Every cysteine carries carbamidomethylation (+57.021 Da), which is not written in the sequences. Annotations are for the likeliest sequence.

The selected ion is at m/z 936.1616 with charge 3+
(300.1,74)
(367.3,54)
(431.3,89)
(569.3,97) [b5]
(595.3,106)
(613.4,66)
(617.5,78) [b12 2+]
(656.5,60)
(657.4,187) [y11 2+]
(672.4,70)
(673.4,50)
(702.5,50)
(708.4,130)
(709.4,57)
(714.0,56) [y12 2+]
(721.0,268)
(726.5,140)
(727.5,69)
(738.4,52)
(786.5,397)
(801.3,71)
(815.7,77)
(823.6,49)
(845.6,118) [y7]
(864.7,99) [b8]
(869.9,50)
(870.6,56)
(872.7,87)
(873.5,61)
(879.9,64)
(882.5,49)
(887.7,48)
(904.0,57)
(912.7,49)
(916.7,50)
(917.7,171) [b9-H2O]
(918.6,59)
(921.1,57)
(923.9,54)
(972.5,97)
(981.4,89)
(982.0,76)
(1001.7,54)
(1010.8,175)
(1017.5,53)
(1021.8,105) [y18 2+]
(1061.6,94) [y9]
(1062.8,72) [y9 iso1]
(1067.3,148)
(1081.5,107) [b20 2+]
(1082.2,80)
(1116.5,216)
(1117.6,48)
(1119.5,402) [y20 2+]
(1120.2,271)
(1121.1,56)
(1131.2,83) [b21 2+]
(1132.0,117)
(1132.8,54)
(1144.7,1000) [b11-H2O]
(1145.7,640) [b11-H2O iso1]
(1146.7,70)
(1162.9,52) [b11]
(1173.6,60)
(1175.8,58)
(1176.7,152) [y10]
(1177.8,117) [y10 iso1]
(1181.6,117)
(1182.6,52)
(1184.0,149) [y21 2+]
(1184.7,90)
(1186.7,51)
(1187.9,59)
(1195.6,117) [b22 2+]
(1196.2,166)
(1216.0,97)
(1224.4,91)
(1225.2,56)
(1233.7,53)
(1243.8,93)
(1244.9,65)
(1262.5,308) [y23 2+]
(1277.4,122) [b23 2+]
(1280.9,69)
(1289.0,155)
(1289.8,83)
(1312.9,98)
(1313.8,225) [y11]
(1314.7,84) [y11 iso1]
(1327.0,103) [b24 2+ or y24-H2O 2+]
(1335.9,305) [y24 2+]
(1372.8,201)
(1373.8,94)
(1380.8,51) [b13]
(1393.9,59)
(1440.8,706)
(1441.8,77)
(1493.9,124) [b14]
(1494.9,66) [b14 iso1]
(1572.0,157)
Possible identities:
1. K[Label:13C(6)15N(2)]FGVEPVVAINAFIHDTDAEVEYVK[Label:13C(6)15N(2)] [confident, 99%]
Modifications: a heavy SILAC label on K1 and a heavy SILAC label on K25
Calculated monoisotopic mass: 2805.4560 Da
Mass error: +2.5 ppm
Matched intensity: 43%
Backbone bonds with an ion: 17 of 24
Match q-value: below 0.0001
Source protein: Formate--tetrahydrofolate ligase (fhs, A6QHR5)
Neutral mass: 2805.463 Da
Order not shown by the fragments: G3-V4, P6-V7, A9-N11, T17-D18, A19-E20, V24-K25

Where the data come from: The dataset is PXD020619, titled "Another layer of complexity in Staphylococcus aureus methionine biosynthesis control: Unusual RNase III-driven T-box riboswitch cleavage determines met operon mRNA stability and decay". The sample analysed here came from Staphylococcus aureus subsp. aureus str. Newman. Enzyme used for proteolysis: trypsin. Ion dissociation was performed by CID. Low-resolution MS/MS; allow 0.5 m/z on fragment masses.